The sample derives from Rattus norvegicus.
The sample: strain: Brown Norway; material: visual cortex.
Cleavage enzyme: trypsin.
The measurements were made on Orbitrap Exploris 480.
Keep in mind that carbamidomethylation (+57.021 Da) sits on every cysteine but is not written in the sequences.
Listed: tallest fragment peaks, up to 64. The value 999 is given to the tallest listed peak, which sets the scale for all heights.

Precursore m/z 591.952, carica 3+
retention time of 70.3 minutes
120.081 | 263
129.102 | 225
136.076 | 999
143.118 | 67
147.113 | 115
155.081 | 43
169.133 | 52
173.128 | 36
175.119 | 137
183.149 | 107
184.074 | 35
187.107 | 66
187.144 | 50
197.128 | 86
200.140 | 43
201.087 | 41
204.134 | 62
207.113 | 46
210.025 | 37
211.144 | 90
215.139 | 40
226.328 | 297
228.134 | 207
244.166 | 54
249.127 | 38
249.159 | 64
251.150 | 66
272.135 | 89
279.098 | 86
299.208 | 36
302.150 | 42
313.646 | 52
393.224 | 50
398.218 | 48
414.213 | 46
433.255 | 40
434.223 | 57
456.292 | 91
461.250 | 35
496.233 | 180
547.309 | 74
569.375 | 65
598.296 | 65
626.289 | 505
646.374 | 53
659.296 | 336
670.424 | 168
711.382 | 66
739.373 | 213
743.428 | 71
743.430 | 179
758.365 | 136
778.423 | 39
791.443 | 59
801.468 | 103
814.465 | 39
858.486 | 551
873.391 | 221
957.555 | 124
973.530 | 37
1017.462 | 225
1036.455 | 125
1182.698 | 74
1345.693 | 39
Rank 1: AELQGAEIEYAMAYSK [60%] or something unlisted [40%]
Identified fragments:
120.081 | 263 [?]
129.102 | 225 [y1-H2O]
136.076 | 999 [immonium Y]
143.118 | 67 [?]
147.113 | 115 [y1]
155.081 | 43 [?]
169.133 | 52 [?]
173.128 | 36 [?]
175.119 | 137 [?]
183.149 | 107 [?]
184.074 | 35 [?]
187.107 | 66 [?]
187.144 | 50 [?]
197.128 | 86 [?]
200.140 | 43 [?]
201.087 | 41 [b2]
204.134 | 62 [?]
207.113 | 46 [?]
210.025 | 37 [?]
211.144 | 90 [?]
215.139 | 40 [?]
226.328 | 297 [?]
228.134 | 207 [?]
244.166 | 54 [?]
249.127 | 38 [?]
249.159 | 64 [?]
251.150 | 66 [?]
272.135 | 89 [?]
279.098 | 86 [?]
299.208 | 36 [?]
302.150 | 42 [?]
313.646 | 52 [?]
393.224 | 50 [?]
398.218 | 48 [?]
414.213 | 46 [?]
433.255 | 40 [?]
434.223 | 57 [?]
456.292 | 91 [?]
461.250 | 35 [?]
496.233 | 180 [?]
547.309 | 74 [?]
569.375 | 65 [?]
598.296 | 65 [?]
626.289 | 505 [?]
646.374 | 53 [?]
659.296 | 336 [?]
670.424 | 168 [?]
711.382 | 66 [?]
739.373 | 213 [?]
743.428 | 71 [?]
743.430 | 179 [?]
758.365 | 136 [?]
778.423 | 39 [?]
791.443 | 59 [?]
801.468 | 103 [?]
814.465 | 39 [?]
858.486 | 551 [?]
873.391 | 221 [?]
957.555 | 124 [?]
973.530 | 37 [?]
1017.462 | 225 [?]
1036.455 | 125 [?]
1182.698 | 74 [?]
1345.693 | 39 [?]